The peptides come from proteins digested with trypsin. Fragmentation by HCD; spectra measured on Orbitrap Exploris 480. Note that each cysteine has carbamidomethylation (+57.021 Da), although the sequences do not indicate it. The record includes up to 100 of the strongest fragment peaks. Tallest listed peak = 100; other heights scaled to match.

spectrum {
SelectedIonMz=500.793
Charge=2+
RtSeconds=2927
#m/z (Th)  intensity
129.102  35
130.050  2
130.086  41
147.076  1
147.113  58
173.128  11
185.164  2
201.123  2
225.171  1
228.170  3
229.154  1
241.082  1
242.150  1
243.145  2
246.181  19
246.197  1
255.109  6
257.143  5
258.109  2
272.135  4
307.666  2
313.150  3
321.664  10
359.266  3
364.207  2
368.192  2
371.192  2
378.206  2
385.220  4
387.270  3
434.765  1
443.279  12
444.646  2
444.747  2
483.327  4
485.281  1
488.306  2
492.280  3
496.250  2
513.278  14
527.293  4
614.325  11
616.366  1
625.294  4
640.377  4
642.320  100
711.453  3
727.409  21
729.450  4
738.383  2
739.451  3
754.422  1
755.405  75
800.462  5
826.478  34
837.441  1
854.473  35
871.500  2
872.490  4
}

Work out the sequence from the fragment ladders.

Precursor (2+) at m/z 500.793: neutral mass 999.571 Da.

y series read C-terminus first; origin at water plus a proton (19.018):
y1 147.113: +128.095 = K
y2 246.181: +99.068 = V
y3 359.266: +113.085 = L/I
y4 488.306: +129.040 = E
y5 616.366: +128.060 = Q
y6 729.450: +113.084 = L/I
From the last y ion to the intact peptide (MH+): 271.13 = maybe D + R; order not shown

In the b series, reading runs from the N-terminus and begins at a proton (1.007):
b2 272.135: +271.128 = maybe D + R; order not shown
b3 385.220: +113.085 = L/I
b4 513.278: +128.058 = Q
b5 642.320: +129.042 = E
b6 755.405: +113.085 = L/I
b7 854.473: +99.068 = V
(MH+ - H2O) less the final b ion: 128.10 = K

Combined: (271.128 Da)LQELVK. These steps give only the mass of each gap. L = Leu or Ile.

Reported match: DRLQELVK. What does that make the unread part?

DR weighs 271.128, for the gap of 271.128.
Peptide mass: 999.571 Da (calculated).

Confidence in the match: firm
Fragment matches:
mz,ion
147.113,y1
246.181,y2
359.266,y3
488.306,y4
616.366,y5
729.450,y6
443.279,y7++
272.135,b2
385.220,b3
513.278,b4
257.143,b4++
642.320,b5
321.664,b5++
755.405,b6
378.206,b6++
854.473,b7
129.102,y1-H2O
130.086,y1-NH3
228.170,y2-H2O
229.154,y2-NH3
434.765,y7-NH3++
255.109,b2-NH3
368.192,b3-NH3
496.250,b4-NH3
625.294,b5-NH3
313.150,b5-NH3++
738.383,b6-NH3
837.441,b7-NH3
485.281,a4
614.325,a5
727.409,a6
826.478,a7
492.280,precursor-NH3++
242.150,internal-LQ
258.109,internal-QE
371.192,internal-LQE
527.293,internal-RLQE